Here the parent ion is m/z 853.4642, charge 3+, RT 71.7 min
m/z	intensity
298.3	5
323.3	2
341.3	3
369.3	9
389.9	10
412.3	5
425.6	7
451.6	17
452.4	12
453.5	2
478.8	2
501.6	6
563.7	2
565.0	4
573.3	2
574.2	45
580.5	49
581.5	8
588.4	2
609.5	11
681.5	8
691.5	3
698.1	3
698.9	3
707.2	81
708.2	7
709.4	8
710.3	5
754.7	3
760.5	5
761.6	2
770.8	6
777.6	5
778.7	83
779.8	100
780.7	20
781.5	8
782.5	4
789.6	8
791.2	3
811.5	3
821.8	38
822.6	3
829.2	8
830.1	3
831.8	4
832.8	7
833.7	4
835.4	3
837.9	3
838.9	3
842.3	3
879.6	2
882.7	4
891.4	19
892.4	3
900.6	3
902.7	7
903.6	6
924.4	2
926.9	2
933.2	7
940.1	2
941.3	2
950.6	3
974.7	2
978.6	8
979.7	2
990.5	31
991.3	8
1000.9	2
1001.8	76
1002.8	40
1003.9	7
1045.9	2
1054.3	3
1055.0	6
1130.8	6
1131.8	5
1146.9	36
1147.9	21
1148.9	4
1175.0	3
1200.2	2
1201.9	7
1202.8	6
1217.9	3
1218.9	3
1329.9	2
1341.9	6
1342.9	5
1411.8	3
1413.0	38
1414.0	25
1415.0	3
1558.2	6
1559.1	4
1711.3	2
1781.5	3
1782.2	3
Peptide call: (+304.21)-FQPPQVPDQAPAEAPTEK(+304.21), probability 99%
Modified residues: a TMTpro tag on the N-terminus and a TMTpro tag on K18
Calculated monoisotopic mass: 2557.3673 Da
Intensity explained: 67%
Cleavages seen: 8 of 17
Precursor neutral mass: 2557.371 Da
Fragment annotation: [(451.6, "y1"), (778.7, "y4"), (389.9, "y4++"), (978.6, "y6"), (1146.9, "y8"), (574.2, "y8++"), (1217.9, "y9"), (609.5, "y9++"), (779.8, "y12++"), (829.2, "y13++"), (1054.3, "y17++"), (902.7, "b5"), (1001.8, "b6"), (1341.9, "b9"), (1413.0, "b10"), (707.2, "b10++"), (791.2, "b12++"), (891.4, "b14++"), (580.5, "y2 or b2"), (990.5, "y16++ or b16++"), (979.7, "y6 isotope"), (1002.8, "b6 isotope"), (1147.9, "y8 isotope"), (1218.9, "y9 isotope"), (1342.9, "b9 isotope"), (1414.0, "b10 isotope")]

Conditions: Biological source: Homo sapiens. The enzyme used for digestion was trypsin. Fragmentation was done with CID. Fragment tolerance: 0.5 m/z.